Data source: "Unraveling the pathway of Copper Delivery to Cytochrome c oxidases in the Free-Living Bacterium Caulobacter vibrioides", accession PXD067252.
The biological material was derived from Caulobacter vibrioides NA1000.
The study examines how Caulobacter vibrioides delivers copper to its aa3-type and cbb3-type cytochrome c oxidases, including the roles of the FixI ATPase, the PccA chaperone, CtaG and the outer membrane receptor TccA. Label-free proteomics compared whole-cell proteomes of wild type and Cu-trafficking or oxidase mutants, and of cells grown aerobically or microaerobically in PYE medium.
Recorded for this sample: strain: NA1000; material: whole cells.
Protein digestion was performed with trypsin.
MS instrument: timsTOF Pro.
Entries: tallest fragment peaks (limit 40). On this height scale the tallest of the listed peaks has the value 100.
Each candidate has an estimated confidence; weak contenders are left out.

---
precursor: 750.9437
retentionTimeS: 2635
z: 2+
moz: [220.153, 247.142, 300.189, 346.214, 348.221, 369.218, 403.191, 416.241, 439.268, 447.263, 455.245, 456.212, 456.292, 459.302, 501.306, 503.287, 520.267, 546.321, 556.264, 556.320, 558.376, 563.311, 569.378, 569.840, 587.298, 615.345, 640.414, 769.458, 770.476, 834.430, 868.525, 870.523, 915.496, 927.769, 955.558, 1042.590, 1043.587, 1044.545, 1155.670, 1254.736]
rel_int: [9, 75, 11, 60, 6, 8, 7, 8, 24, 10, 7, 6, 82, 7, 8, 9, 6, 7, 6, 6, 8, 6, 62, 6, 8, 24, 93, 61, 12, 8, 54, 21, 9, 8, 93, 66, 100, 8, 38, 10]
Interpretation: VFVISSVEALPIAR
Match confidence: 0.99
Modified residues: none
Theoretical neutral mass: 1499.8712 Da
Matched intensity: 74%
From protein: TIR-like nucleotide binding protein (CCNA_02785, A0A0H3CAQ2)
Precursor neutral mass: 1499.873 Da
Order not fixed by the main ion series: V1-F2, P11-R14
Fragment matches:
y9	955.558
y6	640.414
y4	456.292
b2	247.142
y10	1042.590
y5	569.378
y7	769.458
b3	346.214
y8	868.525
y11	1155.670
b6-H2O	615.345
y4-NH3	439.268
internal VIS	300.189
y12	1254.736
internal FVIS	447.263
b5	546.321
b4	459.302